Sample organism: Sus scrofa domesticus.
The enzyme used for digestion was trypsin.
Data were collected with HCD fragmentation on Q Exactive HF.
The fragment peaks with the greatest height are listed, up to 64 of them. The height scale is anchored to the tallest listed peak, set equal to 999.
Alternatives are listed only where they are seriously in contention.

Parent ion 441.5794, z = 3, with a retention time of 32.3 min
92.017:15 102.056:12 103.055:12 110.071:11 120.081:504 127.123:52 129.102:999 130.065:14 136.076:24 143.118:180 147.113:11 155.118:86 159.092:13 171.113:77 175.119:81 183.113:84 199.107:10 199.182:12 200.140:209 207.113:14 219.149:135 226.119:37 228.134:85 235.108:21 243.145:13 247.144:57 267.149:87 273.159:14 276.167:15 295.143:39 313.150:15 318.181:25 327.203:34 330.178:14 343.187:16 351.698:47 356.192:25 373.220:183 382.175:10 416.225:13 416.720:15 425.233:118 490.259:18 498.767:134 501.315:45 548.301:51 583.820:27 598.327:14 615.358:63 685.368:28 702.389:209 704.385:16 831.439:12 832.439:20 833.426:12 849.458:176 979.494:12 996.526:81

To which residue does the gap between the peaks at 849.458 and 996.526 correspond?
Subtraction gives 147.068, which matches the residue mass of phenylalanine (F) (147.068).

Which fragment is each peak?
mz,ion
175.119,y1
276.167,y2
373.220,y3
501.315,y4
615.358,y5
702.389,y6
351.698,y6(2+)
849.458,y7
425.233,y7(2+)
996.526,y8
498.767,y8(2+)
548.301,y9(2+)
583.820,y10(2+)
228.134,b2
327.203,b3
356.192,y3-17
598.327,y5-17
685.368,y6-17
343.187,y6-17(2+)
832.439,y7-17
416.225,y7-18(2+)
416.720,y7-17(2+)
979.494,y8-17
490.259,y8-17(2+)
129.102,a1
200.140,a2
143.118,int AV-28
171.113,int AV
199.107,int PT
207.113,int FS-28
219.149,int VF-28
235.108,int FS
243.145,int NK
247.144,int VF
267.149,int FF-28
295.143,int FF
318.181,int AVF
330.178,int SNK
382.175,int FFS
120.081,F immonium

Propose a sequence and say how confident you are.
1. [Carbamidomethyl]-VAVFFSNKPTR	0.90

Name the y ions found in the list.
y1, y2, y3, y4, y5, y6, y7, y8, y9 and y10.

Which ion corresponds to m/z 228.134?
For m/z 228.134, the assignment is b2: the first 2 residues (VA), charge 1+.

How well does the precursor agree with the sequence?
We calculate m/z 441.5787, so the error is +1.6 ppm.